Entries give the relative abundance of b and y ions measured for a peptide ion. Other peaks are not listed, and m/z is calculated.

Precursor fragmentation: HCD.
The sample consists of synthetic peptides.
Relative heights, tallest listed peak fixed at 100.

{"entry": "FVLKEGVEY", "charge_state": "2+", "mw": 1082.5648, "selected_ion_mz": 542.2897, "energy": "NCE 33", "ions": [[182.081,81,"y1"],[247.144,54,"b2"],[311.124,8,"y2"],[360.228,3,"b3"],[488.323,2,"b4"],[596.256,8,"y5"],[617.366,5,"b5"],[674.387,15,"b6"],[724.351,28,"y6"],[773.456,17,"b7"],[837.435,100,"y7"],[902.498,11,"b8"],[936.504,11,"y8"]]}

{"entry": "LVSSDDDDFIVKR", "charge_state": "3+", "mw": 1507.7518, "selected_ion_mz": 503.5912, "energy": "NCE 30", "ions": [[175.119,8,"y1"],[213.160,18,"b2"],[258.187,1,"y4++"],[300.192,1,"b3"],[303.214,7,"y2"],[331.721,2,"y5++"],[389.235,3,"y6++"],[402.282,13,"y3"],[446.748,4,"y7++"],[504.261,14,"y8++"],[515.366,8,"y4"],[561.775,16,"y9++"],[605.291,20,"y10++"],[648.807,100,"y11++"],[662.435,10,"y5"],[698.341,9,"y12++"],[777.462,8,"y6"],[847.332,1,"b8"],[892.489,7,"y7"],[994.400,1,"b9"],[1007.516,6,"y8"],[1122.543,8,"y9"],[1209.575,1,"y10"],[1296.607,1,"y11"]]}

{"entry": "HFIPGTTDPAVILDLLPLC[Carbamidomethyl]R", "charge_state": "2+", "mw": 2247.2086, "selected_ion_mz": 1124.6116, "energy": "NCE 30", "ions": [[175.119,5,"y1"],[285.135,100,"b2"],[398.219,72,"b3"],[545.286,21,"y4"],[658.370,3,"y5"],[771.455,26,"y6"],[869.415,16,"b8"],[926.006,14,"y17++"],[982.548,6,"y18++"],[1112.650,9,"y9"],[1379.808,56,"y12"],[1494.835,5,"y13"],[1851.004,21,"y17"]]}

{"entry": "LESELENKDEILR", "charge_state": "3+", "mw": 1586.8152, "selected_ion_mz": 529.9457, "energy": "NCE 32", "ions": [[175.119,9,"y1"],[243.134,30,"b2"],[288.203,5,"y2"],[330.166,8,"b3"],[387.229,2,"y6++"],[401.287,6,"y3"],[444.251,9,"y7++"],[459.209,4,"b4"],[508.772,7,"y8++"],[530.330,14,"y4"],[565.314,32,"y9++"],[572.293,1,"b5"],[629.836,10,"y10++"],[645.357,23,"y5"],[673.352,100,"y11++"],[701.335,1,"b6"],[737.873,38,"y12++"],[773.452,10,"y6"],[887.495,22,"y7"],[1016.537,17,"y8"],[1058.500,1,"b9"],[1129.621,7,"y9"],[1187.543,1,"b10"],[1258.664,1,"y10"],[1300.627,1,"b11"]]}

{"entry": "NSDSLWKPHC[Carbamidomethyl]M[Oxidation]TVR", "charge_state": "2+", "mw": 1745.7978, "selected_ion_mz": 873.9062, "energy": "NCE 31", "ions": [[175.119,15,"y1"],[202.082,15,"b2"],[317.109,8,"b3"],[404.141,17,"b4"],[458.710,9,"y7++"],[517.225,14,"b5"],[615.797,12,"y9++"],[703.305,18,"b6"],[715.855,14,"y11++"],[773.369,7,"y12++"],[831.400,8,"b7"],[916.413,100,"y7"],[1044.508,25,"y8"],[1473.625,10,"b12"]]}

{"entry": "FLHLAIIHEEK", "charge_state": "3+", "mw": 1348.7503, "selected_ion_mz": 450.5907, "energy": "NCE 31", "ions": [[147.113,34,"y1"],[261.160,16,"b2"],[271.632,21,"y4++"],[276.155,15,"y2"],[328.174,13,"y5++"],[384.716,11,"y6++"],[398.219,33,"b3"],[405.198,18,"y3"],[420.235,12,"y7++"],[473.287,7,"b8++"],[476.777,18,"y8++"],[511.303,10,"b4"],[537.808,7,"b9++"],[542.257,66,"y4"],[545.306,100,"y9++"],[582.340,33,"b5"],[601.848,11,"y10++"],[655.341,31,"y5"],[695.424,26,"b6"],[768.425,17,"y6"],[808.508,6,"b7"],[839.462,36,"y7"],[952.546,22,"y8"]]}

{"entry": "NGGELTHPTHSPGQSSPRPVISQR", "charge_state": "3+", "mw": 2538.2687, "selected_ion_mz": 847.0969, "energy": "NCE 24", "ions": [[175.119,4,"y1"],[358.136,3,"b4"],[572.267,5,"b6"],[704.886,11,"y13++"],[709.326,28,"b7"],[748.402,13,"y14++"],[816.932,2,"y15++"],[867.456,4,"y16++"],[915.982,100,"y17++"],[984.512,17,"y18++"],[1035.035,12,"y19++"],[1044.486,4,"b10"],[1091.577,4,"y20++"],[1131.518,4,"b11"]]}

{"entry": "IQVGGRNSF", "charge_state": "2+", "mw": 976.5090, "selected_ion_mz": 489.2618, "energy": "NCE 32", "ions": [[166.086,4,"y1"],[242.150,35,"b2"],[253.118,1,"y2"],[319.156,1,"y6++"],[341.218,2,"b3"],[367.161,1,"y3"],[368.690,1,"y7++"],[432.720,1,"y8++"],[523.262,1,"y4"],[580.284,4,"y5"],[637.305,48,"y6"],[725.405,1,"b7"],[736.374,100,"y7"],[812.437,1,"b8"],[864.432,11,"y8"]]}